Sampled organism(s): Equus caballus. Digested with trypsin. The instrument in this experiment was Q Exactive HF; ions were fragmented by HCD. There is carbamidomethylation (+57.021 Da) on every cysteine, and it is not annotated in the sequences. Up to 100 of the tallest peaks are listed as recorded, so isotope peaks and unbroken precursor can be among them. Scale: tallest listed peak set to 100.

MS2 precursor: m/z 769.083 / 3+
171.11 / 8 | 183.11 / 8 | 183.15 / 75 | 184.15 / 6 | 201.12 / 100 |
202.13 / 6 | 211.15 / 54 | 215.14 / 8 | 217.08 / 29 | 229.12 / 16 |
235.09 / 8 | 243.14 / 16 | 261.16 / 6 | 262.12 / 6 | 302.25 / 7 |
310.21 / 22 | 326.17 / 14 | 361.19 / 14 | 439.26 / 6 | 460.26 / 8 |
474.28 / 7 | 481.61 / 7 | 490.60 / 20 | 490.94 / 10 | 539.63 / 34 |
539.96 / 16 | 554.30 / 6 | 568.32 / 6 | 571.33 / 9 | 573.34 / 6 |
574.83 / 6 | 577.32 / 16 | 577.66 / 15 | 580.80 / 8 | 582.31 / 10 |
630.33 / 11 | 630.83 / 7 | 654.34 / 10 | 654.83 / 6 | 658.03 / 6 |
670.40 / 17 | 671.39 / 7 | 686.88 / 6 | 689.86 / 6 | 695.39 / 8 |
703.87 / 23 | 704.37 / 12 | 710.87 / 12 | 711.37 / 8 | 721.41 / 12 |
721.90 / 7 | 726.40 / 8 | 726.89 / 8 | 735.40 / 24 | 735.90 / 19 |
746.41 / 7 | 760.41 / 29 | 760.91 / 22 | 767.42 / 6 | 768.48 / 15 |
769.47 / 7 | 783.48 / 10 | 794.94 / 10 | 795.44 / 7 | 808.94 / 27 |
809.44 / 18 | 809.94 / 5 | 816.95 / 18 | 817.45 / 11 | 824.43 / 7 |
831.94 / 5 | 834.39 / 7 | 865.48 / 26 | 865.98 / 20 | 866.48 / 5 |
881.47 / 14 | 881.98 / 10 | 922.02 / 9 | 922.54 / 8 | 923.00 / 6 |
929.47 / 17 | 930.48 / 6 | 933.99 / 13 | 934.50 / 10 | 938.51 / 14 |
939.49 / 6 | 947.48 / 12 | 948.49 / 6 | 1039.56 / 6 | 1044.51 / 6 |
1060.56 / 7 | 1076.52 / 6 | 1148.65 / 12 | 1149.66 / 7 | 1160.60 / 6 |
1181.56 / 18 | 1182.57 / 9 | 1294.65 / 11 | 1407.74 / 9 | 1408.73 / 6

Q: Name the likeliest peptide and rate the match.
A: DLPIVFNVLIHDPSHFLIES [high]

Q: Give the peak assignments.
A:
235.09	y2+
929.47	y8+
1044.51	y9+
1181.56	y10+
1294.65	y11+
1407.74	y12+
933.99	y16++
229.12	b2+
326.17	b3+
439.26	b4+
923.00	b16++
217.08	y2-H2O+
881.47	b8-NH3+
201.12	a2+
310.21	internal PIV
361.19	internal VFN
460.26	internal VFNV
571.33	internal PIVFN
582.31	internal PSHFL
670.40	internal PIVFNV
695.39	internal PSHFLI
202.13	a2+ 13C
671.39	internal PIVFNV 13C
930.48	y8+ 13C
934.50	y16++ 13C
1182.57	y10+ 13C

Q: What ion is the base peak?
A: The peak at m/z 201.12 comes from a2+, that is, the first 2 residues (DL), charge 1+, minus CO.

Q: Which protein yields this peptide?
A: Transmembrane glycoprotein NMB (GPNMB, A0A3Q2KSV4), residues 258 to 277.

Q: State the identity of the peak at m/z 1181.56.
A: m/z 1181.56 = y10+; the last 10 residues (HDPSHFLIES), charge 1+.